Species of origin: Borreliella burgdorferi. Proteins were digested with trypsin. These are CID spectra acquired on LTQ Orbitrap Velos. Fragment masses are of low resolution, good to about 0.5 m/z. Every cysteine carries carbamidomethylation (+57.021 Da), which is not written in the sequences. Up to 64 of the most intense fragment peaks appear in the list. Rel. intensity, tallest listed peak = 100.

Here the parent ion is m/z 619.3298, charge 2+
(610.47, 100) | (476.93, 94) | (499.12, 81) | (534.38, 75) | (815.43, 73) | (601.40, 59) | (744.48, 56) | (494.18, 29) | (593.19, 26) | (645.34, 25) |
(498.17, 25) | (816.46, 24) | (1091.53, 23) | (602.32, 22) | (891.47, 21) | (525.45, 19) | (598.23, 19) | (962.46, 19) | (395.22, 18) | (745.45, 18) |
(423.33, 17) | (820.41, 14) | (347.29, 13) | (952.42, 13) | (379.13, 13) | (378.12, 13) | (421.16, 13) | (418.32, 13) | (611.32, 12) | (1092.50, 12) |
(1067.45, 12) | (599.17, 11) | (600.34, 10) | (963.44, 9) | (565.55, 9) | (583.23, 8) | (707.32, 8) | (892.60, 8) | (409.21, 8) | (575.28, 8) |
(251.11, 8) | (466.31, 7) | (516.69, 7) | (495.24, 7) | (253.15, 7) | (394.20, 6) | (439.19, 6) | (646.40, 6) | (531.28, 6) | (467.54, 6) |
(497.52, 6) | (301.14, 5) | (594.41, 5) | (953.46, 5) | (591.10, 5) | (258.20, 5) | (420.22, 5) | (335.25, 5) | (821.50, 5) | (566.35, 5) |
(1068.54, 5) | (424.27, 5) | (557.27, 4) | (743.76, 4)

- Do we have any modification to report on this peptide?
  No, nothing to report.

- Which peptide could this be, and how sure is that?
  1. GIDHAVNLAAEK: firm, 99%

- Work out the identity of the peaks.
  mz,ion
347.29,y3
395.22,a4
418.32,y4
423.33,b4
424.27,b4 M+1
466.31,a5
476.93,y9 2+
494.18,b5
495.24,b5 M+1
525.45,y10-H2O 2+
531.28,y5
534.38,y10 2+
575.28,b6-H2O
593.19,b6
610.47,prec-H2O 2+
645.34,y6
646.40,y6 M+1
707.32,b7
744.48,y7
745.45,y7 M+1
815.43,y8
816.46,y8 M+1
820.41,b8
821.50,b8 M+1
891.47,b9
892.60,b9 M+1
952.42,y9
953.46,y9 M+1
962.46,b10
963.44,b10 M+1
1067.45,y10
1068.54,y10 M+1
1091.53,b11
1092.50,b11 M+1

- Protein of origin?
  Chaperonin GroEL (groEL, P0C923), residues 118 to 129.

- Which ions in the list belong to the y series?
  y3, y4, y5, y6, y7, y8, y9 and y10.

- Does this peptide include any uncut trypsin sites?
  Missed cleavages: none.